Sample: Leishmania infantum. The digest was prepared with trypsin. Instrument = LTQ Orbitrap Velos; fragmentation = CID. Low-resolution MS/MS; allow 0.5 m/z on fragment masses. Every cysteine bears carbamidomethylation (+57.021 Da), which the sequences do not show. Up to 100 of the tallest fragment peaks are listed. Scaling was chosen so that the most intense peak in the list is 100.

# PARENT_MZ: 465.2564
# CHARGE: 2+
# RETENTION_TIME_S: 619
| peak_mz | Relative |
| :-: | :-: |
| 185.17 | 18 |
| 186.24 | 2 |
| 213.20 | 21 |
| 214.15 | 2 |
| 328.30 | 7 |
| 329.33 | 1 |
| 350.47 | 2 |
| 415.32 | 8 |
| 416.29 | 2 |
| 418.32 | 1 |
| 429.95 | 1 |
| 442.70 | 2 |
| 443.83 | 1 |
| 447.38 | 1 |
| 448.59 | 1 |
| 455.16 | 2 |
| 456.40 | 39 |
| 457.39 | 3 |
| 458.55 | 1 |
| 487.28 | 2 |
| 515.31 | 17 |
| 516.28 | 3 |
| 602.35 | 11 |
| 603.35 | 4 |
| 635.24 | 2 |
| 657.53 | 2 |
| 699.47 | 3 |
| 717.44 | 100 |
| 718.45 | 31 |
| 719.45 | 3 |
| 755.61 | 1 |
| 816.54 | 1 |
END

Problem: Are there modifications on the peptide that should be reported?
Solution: No modifications to list.

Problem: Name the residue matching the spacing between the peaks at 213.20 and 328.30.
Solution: They sit 115.10 apart, and that matches aspartate (D) (residue mass 115.03).

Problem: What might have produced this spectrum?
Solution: LVDSPSGVR, near certain

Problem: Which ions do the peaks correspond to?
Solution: y5 (515.31) | y6 (602.35) | y7 (717.44) | b2 (213.20) | b3 (328.30) | b4 (415.32) | y7-H2O (699.47) | a2 (185.17) | p-H2O++ (456.40) | b4 13C (416.29) | y5 13C (516.28) | y6 13C (603.35) | y7 13C (718.45)

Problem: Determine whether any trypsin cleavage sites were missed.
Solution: Missed sites: 0.

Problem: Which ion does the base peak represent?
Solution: The ion at m/z 717.44 is y7, corresponding to the last 7 residues (DSPSGVR), charge 1+.